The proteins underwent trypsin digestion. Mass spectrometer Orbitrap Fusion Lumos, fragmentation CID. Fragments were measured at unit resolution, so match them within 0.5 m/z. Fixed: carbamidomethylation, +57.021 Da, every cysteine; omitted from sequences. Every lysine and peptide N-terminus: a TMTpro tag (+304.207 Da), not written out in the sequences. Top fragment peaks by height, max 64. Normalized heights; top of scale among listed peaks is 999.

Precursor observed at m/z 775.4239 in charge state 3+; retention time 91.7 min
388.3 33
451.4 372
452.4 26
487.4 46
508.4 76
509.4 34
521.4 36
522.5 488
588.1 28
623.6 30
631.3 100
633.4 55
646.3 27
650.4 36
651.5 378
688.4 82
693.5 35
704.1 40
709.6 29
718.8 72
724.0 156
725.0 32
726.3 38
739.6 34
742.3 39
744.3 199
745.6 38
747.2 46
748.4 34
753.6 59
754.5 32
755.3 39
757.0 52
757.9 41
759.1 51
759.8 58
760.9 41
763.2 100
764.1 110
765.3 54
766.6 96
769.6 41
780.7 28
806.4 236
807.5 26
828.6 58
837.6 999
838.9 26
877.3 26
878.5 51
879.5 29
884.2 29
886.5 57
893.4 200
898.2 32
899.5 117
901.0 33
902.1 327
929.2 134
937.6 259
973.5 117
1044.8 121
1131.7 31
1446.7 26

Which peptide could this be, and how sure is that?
{"DLLNNVASDEANLEAK": "99%"}

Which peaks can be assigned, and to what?
451.4: y1+
452.4: y1+ iso1
522.5: y2+
651.5: y3+
688.4: b10++
724.0: b11++
837.6: b13++
878.5: y5+
879.5: y5+ iso1
902.1: b14++
937.6: b15++
973.5: b6+
1044.8: b7+
1131.7: b8+
1446.7: b11+

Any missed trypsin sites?
None were missed.